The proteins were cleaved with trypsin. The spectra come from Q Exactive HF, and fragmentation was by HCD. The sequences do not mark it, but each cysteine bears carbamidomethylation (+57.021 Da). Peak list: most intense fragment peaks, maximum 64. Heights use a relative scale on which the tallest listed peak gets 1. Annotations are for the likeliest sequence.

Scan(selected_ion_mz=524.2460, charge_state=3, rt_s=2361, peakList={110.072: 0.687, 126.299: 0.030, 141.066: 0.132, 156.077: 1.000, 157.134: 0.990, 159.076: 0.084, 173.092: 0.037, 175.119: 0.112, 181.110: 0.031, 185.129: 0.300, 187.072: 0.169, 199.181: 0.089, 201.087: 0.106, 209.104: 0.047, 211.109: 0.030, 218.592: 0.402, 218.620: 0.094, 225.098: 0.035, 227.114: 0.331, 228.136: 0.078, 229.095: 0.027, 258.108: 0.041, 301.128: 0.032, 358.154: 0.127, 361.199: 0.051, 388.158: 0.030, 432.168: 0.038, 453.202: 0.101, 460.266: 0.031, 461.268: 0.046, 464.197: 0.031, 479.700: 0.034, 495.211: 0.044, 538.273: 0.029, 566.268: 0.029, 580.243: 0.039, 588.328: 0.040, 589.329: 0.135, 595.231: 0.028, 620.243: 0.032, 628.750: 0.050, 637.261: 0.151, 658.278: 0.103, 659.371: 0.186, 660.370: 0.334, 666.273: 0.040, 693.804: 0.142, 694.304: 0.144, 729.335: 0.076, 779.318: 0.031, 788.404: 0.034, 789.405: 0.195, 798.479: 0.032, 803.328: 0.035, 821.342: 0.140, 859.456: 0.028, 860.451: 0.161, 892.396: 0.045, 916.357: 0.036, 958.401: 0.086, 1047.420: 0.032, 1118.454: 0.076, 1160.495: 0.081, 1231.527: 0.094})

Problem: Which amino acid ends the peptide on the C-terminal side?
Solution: Histidine, symbol H.

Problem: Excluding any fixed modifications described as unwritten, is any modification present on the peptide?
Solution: Nope.

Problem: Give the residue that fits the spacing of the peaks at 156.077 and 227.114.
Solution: Taking the difference yields 71.037, in agreement with alanine (A), residue mass 71.037.

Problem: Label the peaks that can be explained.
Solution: 110.07 imm H, 156.08 y1, 157.13 a2, 185.13 b2, 209.10 y2-H2O, 225.10 SH internal, 227.11 y2, 228.14 LN internal, 229.10 NN internal, 301.13 HY internal, 358.15 y3, 432.17 YHM internal, 479.70 y7^2+, 495.21 y4, 580.24 y9^2+, 595.23 YYHM internal, 628.75 y10-NH3^2+, 637.26 y10^2+, 658.28 y5, 693.80 y11^2+, 694.30 y11^2+ 13C, 821.34 y6, 958.40 y7

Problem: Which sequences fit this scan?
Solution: ALLNNSHYYHMAH (0.99)